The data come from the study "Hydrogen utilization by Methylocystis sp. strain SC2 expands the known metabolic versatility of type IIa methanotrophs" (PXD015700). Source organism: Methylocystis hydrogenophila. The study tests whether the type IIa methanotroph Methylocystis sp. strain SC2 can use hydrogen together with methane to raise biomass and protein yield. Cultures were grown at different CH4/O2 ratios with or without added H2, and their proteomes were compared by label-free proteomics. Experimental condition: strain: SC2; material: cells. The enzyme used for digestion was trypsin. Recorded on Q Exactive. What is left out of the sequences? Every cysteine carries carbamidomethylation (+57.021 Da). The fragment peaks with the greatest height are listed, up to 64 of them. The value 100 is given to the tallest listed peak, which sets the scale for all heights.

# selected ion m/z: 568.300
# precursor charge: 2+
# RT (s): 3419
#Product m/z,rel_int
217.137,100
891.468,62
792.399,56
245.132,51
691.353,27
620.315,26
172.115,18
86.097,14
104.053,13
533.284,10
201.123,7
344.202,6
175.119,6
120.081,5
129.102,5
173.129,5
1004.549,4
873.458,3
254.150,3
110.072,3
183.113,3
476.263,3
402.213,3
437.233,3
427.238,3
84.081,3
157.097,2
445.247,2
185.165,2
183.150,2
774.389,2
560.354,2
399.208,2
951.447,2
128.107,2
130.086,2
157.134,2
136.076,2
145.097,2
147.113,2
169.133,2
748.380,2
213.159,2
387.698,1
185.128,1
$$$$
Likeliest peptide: MIVTASGGPFR
Confidence: 0.99
Not ruled out: nothing close
Formula: C50H82N14O14S | Monoisotopic mass: 1134.5856 Da | Intensity explained: 88% | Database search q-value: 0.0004 | Observed mass: 1134.585 Da | Order not fixed by the main ion series: G8-F10
Explained peaks: a2 at 217.137, y9 at 891.468, y8 at 792.399, b2 at 245.132, y7 at 691.353, y6 at 620.315, immonium L/I at 86.097, immonium M at 104.053, y5 at 533.284, int. VT at 201.123, b3 at 344.202, y1 at 175.119, immonium F at 120.081, int. VT-CO at 173.129, y10 at 1004.549, y9-H2O at 873.458, int. VT-H2O at 183.113, y4 at 476.263, y3-NH3 at 402.213, y9-H2O++ at 437.233, b4-H2O at 427.238, b4 at 445.247, int. IV-CO at 185.165, y8-H2O at 774.389, int. IV at 213.159, y8-H2O++ at 387.698